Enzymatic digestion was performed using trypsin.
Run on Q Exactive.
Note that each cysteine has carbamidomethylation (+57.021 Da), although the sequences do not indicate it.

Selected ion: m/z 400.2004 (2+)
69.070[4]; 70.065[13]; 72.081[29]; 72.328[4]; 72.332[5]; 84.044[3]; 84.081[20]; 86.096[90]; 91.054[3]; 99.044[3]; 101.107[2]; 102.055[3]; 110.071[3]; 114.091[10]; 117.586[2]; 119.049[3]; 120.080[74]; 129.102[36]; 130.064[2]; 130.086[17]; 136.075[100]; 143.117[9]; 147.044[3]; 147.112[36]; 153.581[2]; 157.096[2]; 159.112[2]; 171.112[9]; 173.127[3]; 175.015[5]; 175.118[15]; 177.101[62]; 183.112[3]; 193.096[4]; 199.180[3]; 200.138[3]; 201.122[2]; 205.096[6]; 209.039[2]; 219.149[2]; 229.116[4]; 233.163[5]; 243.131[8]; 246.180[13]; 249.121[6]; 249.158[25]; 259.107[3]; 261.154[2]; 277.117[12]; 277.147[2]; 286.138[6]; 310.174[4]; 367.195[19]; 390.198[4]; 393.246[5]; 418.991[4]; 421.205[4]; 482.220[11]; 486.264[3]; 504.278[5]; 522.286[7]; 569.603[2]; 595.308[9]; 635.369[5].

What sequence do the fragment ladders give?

The precursor is at m/z 400.2004, its charge is 2+, and its neutral mass is 798.386 Da.

Series: y; read from: C-terminus; start: water plus a proton (19.018):
y1 147.112: +128.094 = K
y2 310.174: +163.062 = Y
y3 367.195: +57.021 = G
y4 482.220: +115.025 = D
y5 595.308: +113.088 = L/I
Whole peptide (MH+) minus the last y ion: 204.09 = possibly F + G (order not shown)

That gives [204.09]LDGYK; these steps do not settle the rest. L = Leu or Ile.

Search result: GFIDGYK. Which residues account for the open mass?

- GF: calculated 204.090, observed 204.09
Peptide mass: 798.391 Da (calculated).

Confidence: 99%
Ions assigned:
immonium K-NH3: 84.081
immonium L/I: 86.096
immonium K: 101.107
immonium F: 120.080
y1-H2O: 129.102
y1-NH3: 130.086
immonium Y: 136.075
y1: 147.112
a2: 177.101
ID-CO internal: 201.122
b2: 205.096
ID internal: 229.116
IDG internal: 286.138
y2: 310.174
y3: 367.195
y4: 482.220
y5: 595.308